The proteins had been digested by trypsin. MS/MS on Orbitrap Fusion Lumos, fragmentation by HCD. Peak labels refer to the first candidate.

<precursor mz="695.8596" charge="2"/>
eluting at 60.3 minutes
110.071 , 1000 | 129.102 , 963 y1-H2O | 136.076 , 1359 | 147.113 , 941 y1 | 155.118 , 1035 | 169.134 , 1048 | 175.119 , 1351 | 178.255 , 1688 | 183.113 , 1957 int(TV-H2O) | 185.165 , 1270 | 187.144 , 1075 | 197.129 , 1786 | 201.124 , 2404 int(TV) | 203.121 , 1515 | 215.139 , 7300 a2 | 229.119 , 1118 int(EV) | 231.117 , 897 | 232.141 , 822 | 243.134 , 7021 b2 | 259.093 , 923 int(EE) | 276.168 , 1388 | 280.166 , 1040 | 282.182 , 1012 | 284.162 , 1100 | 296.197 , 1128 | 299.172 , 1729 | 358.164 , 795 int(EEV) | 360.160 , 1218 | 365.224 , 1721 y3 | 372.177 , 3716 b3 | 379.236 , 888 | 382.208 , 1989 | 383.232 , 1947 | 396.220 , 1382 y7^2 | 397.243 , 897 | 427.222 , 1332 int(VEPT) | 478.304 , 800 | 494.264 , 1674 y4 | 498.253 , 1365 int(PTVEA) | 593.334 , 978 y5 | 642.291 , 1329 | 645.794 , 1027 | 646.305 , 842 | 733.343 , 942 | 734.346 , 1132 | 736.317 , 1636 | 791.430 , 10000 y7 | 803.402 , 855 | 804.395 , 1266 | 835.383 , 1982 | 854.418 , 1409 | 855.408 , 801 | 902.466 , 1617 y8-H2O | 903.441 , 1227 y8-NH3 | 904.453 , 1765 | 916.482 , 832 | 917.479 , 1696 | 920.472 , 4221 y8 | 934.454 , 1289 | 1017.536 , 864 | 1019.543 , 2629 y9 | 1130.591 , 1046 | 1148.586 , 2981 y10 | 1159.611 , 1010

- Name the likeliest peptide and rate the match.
  1. LEEVEPTVEAFK 99%

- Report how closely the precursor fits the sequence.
  The calculated m/z is 695.8587, so the error is +1.4 ppm.

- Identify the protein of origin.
  Aminotransferase, class V (Moth_0199, Q2RM05), residues 362 to 373 (not unique: other genes encoding it, 1).

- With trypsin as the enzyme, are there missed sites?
  Missed cleavages: none.

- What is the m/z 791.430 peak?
  The signal at m/z 791.430 corresponds to y7, namely the last 7 residues (PTVEAFK), charge 1+.